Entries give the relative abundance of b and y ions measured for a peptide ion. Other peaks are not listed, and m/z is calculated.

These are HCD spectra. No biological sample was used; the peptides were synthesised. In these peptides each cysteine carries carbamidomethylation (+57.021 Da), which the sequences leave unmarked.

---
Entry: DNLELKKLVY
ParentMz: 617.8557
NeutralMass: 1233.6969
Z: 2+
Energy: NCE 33
mz_values: [230.077, 182.081, 343.161, 954.562, 281.150, 892.550, 472.204, 763.508, 503.321, 650.424, 527.319, 841.478, 522.329, 560.342, 585.288, 477.785, 1053.630, 1005.634, 446.779, 713.383, 421.243, 394.234, 382.257]
intensity_values: [999, 275, 231, 215, 204, 184, 177, 165, 154, 150, 149, 144, 141, 87, 72, 68, 60, 42, 21, 15, 12, 7, 7]
ion: ["b2", "y1", "b3", "b8", "y2", "y7", "b4", "y6", "y8²⁺", "y5", "b9²⁺", "b7", "y4", "y9²⁺", "b5", "b8²⁺", "b9", "y8", "y7²⁺", "b6", "b7²⁺", "y3", "y6²⁺"]

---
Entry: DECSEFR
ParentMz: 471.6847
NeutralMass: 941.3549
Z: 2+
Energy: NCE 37
mz_values: [698.293, 322.187, 538.262, 175.119, 245.077, 451.230, 405.107, 827.335, 349.650]
intensity_values: [999, 864, 803, 401, 222, 201, 20, 16, 12]
ion: ["y5", "y2", "y4", "y1", "b2", "y3", "b3", "y6", "y5²⁺"]

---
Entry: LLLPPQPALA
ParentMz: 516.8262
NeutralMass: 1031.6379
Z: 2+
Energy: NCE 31
mz_values: [227.175, 693.393, 371.229, 662.424, 203.139, 830.513]
intensity_values: [999, 707, 491, 473, 444, 328]
ion: ["b2", "y7", "y4", "b6", "y2", "b8"]

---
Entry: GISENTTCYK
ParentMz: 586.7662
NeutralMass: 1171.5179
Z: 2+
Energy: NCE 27
mz_values: [1002.420, 786.345, 171.113, 501.713, 672.302, 915.388, 571.254, 258.145, 470.207, 310.176, 147.113, 387.187, 558.255, 393.676, 458.197, 501.230, 602.278, 1026.420, 703.326, 863.356, 336.655]
intensity_values: [999, 520, 354, 226, 209, 206, 190, 127, 117, 83, 63, 25, 21, 18, 16, 12, 11, 4, 4, 1, 1]
ion: ["y8", "y6", "b2", "y8²⁺", "y5", "y7", "y4", "b3", "y3", "y2", "y1", "b4", "y9²⁺", "y6²⁺", "y7²⁺", "b5", "b6", "b9", "b7", "b8", "y5²⁺"]

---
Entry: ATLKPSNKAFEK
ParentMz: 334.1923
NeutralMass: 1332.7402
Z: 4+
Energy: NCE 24
mz_values: [460.745, 421.575, 524.793, 494.261, 387.892, 147.113, 423.224, 920.484, 173.092, 823.431, 350.198, 412.219, 581.335, 736.399, 622.356, 276.155, 307.499, 311.682, 368.703, 420.751]
intensity_values: [999, 483, 357, 153, 151, 89, 88, 78, 77, 72, 40, 39, 38, 36, 32, 29, 19, 18, 17, 14]
ion: ["y8²⁺", "y11³⁺", "y9²⁺", "y4", "y10³⁺", "y1", "y3", "y8", "b2", "y7", "y9³⁺", "y7²⁺", "y10²⁺", "y6", "y5", "y2", "y8³⁺", "y5²⁺", "y6²⁺", "b8²⁺"]

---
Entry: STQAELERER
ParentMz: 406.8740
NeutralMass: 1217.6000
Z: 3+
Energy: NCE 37
mz_values: [451.738, 175.119, 351.698, 515.767, 230.635, 416.220, 304.162, 189.087, 295.156, 566.291, 460.263, 702.389, 589.305, 831.432, 902.469]
intensity_values: [999, 600, 580, 450, 304, 300, 225, 186, 88, 84, 64, 57, 53, 47, 40]
ion: ["y7²⁺", "y1", "y5²⁺", "y8²⁺", "y3²⁺", "y6²⁺", "y2", "b2", "y4²⁺", "y9²⁺", "y3", "y5", "y4", "y6", "y7"]

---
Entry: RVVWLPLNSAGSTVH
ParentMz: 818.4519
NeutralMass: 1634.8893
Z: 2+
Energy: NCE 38
mz_values: [156.077, 654.409, 255.145, 541.325, 864.545, 978.588, 1381.759, 533.314, 1065.620, 355.245, 356.193, 500.246, 982.495, 1193.679, 1480.827, 571.283, 1136.657, 256.177, 1280.711, 658.315, 443.225]
intensity_values: [999, 291, 114, 84, 67, 51, 51, 36, 34, 31, 30, 27, 26, 26, 23, 20, 19, 18, 16, 13, 12]
ion: ["y1", "b5", "y2", "b4", "b7", "b8", "b13", "b9²⁺", "b9", "b3", "y3", "y5", "y10", "b11", "b14", "y6", "b10", "b2", "b12", "y7", "y4"]

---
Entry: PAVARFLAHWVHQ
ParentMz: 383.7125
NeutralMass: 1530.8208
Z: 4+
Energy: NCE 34
mz_values: [284.135, 147.076, 826.493, 169.097, 482.280, 383.204, 963.552, 569.283, 755.456, 248.156, 378.232, 321.690, 642.372, 353.675, 413.750, 495.304, 268.166, 706.342, 478.930, 455.251, 632.839, 321.856, 575.319, 383.882]
intensity_values: [999, 794, 769, 322, 278, 272, 267, 177, 152, 143, 131, 118, 112, 110, 94, 69, 66, 55, 52, 40, 37, 33, 25, 24]
ion: ["y2", "y1", "b8", "b2", "b9²⁺", "y3", "b9", "y4", "b7", "b5²⁺", "b7²⁺", "b6²⁺", "b6", "y5²⁺", "b8²⁺", "b5", "b3", "y5", "y12³⁺", "y11³⁺", "y10²⁺", "b9³⁺", "b10²⁺", "b10³⁺"]

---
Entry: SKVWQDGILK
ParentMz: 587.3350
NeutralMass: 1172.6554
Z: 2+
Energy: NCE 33
mz_values: [859.467, 958.536, 216.134, 315.203, 430.302, 147.113, 673.388, 260.197, 545.329, 543.819, 914.473, 801.389, 514.282, 1027.557, 501.282, 373.281]
intensity_values: [999, 859, 656, 392, 275, 264, 243, 211, 199, 134, 129, 52, 43, 38, 31, 26]
ion: ["y7", "y8", "b2", "b3", "y4", "y1", "y6", "y2", "y5", "y9²⁺", "b8", "b7", "b9²⁺", "b9", "b4", "y3"]

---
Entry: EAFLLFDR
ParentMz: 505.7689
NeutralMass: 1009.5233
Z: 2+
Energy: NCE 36
mz_values: [550.298, 437.214, 175.119, 663.382, 810.451, 201.087, 290.146, 348.155, 881.488, 332.195, 461.239, 275.653]
intensity_values: [999, 564, 487, 483, 293, 273, 95, 81, 37, 15, 7, 4]
ion: ["y4", "y3", "y1", "y5", "y6", "b2", "y2", "b3", "y7", "y5²⁺", "b4", "y4²⁺"]

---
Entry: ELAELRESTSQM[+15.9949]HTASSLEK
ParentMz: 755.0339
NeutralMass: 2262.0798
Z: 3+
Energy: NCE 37
mz_values: [147.113, 735.388, 634.341, 276.155, 1244.612, 243.134, 872.447, 1029.521, 563.304, 314.171, 910.944, 1391.647, 854.402, 436.727, 443.214, 815.380]
intensity_values: [999, 585, 444, 371, 351, 328, 300, 285, 235, 207, 200, 193, 171, 170, 160, 140]
ion: ["y1", "y7", "y6", "y2", "b11", "b2", "y8", "b9", "y5", "b3", "y16²⁺", "b12", "y15²⁺", "y8²⁺", "b4", "b14²⁺"]

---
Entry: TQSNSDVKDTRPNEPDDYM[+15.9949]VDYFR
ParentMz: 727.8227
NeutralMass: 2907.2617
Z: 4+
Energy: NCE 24
mz_values: [893.726, 699.346, 950.419, 600.278, 1031.951, 230.114, 633.949, 846.381, 722.345, 737.315, 1105.469, 485.251, 759.348, 423.694, 786.866, 892.906, 350.177, 505.226, 633.247, 732.316, 864.715, 967.423, 322.187, 175.119, 688.303, 975.438, 1212.516]
intensity_values: [999, 738, 592, 577, 506, 407, 269, 235, 222, 206, 189, 173, 155, 147, 102, 96, 80, 75, 73, 71, 68, 65, 60, 58, 53, 49, 45]
ion: ["y22³⁺", "y5", "b17²⁺", "y4", "b18²⁺", "b2", "b17³⁺", "y6", "b13²⁺", "b19³⁺", "b19²⁺", "y3", "y18³⁺", "y6²⁺", "b14²⁺", "b16²⁺", "y5²⁺", "y7²⁺", "b6", "b7", "y21³⁺", "y15²⁺", "y2", "y1", "b18³⁺", "b9", "b21²⁺"]

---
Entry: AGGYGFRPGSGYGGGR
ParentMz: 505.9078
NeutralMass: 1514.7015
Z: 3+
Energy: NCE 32
mz_values: [584.286, 722.839, 694.329, 665.818, 555.776, 807.374, 129.066, 346.183, 482.241, 186.087, 175.119, 404.191, 566.268, 509.247, 710.322, 289.162, 653.300, 349.151, 709.342, 1007.469, 255.127, 232.140, 406.172]
intensity_values: [999, 396, 320, 172, 132, 88, 87, 55, 52, 50, 24, 20, 18, 14, 13, 10, 7, 6, 6, 4, 4, 2, 2]
ion: ["y12²⁺", "y15²⁺", "y14²⁺", "y13²⁺", "y11²⁺", "y9", "b2", "y4", "y10²⁺", "b3", "y1", "y9²⁺", "y6", "y5", "y8", "y3", "y7", "b4", "b7", "b11", "y5²⁺", "y2", "b5"]